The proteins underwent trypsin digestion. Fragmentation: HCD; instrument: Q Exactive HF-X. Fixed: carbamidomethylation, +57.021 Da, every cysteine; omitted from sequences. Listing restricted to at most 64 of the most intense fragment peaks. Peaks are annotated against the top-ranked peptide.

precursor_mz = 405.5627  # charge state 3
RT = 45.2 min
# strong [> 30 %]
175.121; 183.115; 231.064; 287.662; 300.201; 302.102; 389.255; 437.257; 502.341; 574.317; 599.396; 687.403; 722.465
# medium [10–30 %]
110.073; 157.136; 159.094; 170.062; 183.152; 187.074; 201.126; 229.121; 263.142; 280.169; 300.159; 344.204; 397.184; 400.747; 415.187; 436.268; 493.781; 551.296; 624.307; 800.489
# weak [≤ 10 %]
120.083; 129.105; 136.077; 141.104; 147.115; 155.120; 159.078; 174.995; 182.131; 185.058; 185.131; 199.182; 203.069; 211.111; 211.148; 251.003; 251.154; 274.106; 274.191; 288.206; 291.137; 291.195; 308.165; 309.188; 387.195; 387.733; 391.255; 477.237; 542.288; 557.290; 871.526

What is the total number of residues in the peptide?
10 residues in total.

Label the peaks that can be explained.
imm H = 110.073, imm Y = 136.077, internal-AI-CO = 157.136, internal-DA-CO = 159.078, y1 = 175.121, internal-AI = 185.131, internal-DA = 187.074, a2 = 201.126, internal-DD-CO = 203.069, b2-H2O = 211.111, b2 = 229.121, internal-DD = 231.064, internal-IH = 251.154, internal-YV = 263.142, y2 = 274.191, y4++ = 287.662, internal-DAI = 300.159, internal-DDA = 302.102, y5++ = 344.204, a4 = 387.195, y6++ = 400.747, b4 = 415.187, y7++ = 436.268, y3 = 437.257, y8++ = 493.781, y9-H2O++ = 542.288, y9++ = 551.296, y4-NH3 = 557.290, y4 = 574.317, y5 = 687.403, y6 = 800.489, y7 = 871.526

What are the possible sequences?
LDDAIIHYVR, 99%

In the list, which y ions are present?
y1, y2, y3, y4, y5, y6, y7, y8 and y9.